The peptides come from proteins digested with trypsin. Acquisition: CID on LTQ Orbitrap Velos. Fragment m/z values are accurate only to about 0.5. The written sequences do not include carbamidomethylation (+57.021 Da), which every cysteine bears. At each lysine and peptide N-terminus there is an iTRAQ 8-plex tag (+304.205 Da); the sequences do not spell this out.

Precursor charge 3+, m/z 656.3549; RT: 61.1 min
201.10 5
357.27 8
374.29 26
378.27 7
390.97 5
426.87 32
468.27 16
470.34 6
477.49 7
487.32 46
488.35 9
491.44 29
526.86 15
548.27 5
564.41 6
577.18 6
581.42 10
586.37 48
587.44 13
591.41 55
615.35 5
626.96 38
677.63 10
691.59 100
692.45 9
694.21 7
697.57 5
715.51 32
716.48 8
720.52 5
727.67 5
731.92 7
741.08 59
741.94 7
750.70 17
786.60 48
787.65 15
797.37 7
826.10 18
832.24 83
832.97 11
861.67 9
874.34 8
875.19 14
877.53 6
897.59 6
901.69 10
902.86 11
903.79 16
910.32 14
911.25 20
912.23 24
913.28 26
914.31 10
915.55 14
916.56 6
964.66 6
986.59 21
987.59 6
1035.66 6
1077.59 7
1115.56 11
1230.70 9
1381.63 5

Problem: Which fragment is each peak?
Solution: 357.27 -> y4-NH3; 374.29 -> y4; 426.87 -> b4^2; 468.27 -> b1; 470.34 -> y5-NH3; 487.32 -> y5; 488.35 -> y5 isotope; 491.44 -> b5^2; 526.86 -> b6^2; 581.42 -> b2; 586.37 -> y6; 587.44 -> y6 isotope; 591.41 -> b7^2; 626.96 -> b8^2; 691.59 -> b9^2; 715.51 -> y7; 716.48 -> y7 isotope; 720.52 -> b3-NH3; 731.92 -> b10-H2O^2; 741.08 -> b10^2; 750.70 -> y14^2; 786.60 -> y8; 787.65 -> y8 isotope; 797.37 -> b11^2; 826.10 -> b12^2; 861.67 -> b13^2; 915.55 -> y9; 916.56 -> y9 isotope; 964.66 -> b5-NH3; 986.59 -> y10; 987.59 -> y10 isotope; 1035.66 -> b6-NH3; 1115.56 -> y11; 1230.70 -> y12; 1381.63 -> b9

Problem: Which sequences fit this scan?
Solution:
1. YLRDEAEAEVLGAAR (prob. 0.99)